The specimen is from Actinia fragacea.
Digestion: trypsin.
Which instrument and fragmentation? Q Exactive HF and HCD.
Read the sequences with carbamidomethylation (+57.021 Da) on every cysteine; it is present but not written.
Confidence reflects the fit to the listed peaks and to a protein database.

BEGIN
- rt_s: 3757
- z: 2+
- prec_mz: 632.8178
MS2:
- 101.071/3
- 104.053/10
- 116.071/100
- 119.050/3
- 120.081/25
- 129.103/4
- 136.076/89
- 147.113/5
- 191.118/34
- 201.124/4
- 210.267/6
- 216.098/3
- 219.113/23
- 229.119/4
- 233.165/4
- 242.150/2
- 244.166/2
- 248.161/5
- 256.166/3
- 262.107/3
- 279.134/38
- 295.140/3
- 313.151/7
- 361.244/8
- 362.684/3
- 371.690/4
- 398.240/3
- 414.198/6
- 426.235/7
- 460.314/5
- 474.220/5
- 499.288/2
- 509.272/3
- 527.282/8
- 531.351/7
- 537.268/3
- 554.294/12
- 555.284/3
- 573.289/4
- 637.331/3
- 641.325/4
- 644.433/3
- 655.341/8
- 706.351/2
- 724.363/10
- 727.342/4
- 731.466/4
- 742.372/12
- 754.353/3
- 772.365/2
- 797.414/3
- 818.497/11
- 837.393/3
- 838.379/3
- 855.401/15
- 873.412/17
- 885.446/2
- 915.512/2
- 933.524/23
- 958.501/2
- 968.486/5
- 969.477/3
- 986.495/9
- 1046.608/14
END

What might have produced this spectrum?
1) TPSQLQSMIYP [almost certain]

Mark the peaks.
116.071: y1 | 279.134: y2 | 414.198: b4 | 527.282: b5 | 655.341: b6 | 742.372: b7 | 873.412: b8 | 986.495: b9 | 509.272: b5-H2O | 637.331: b6-H2O | 724.363: b7-H2O | 855.401: b8-H2O | 968.486: b9-H2O | 969.477: b9-NH3 | 499.288: a5 | 958.501: a9 | 216.098: int SQ | 242.150: int QL | 295.140: int PSQ-H2O | 313.151: int PSQ | 426.235: int PSQL | 554.294: int PSQLQ | 641.325: int PSQLQS | 101.071: imm. Q | 104.053: imm. M | 136.076: imm. Y

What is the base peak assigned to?
m/z 116.071 represents y1, namely the last residue (P), charge 1+.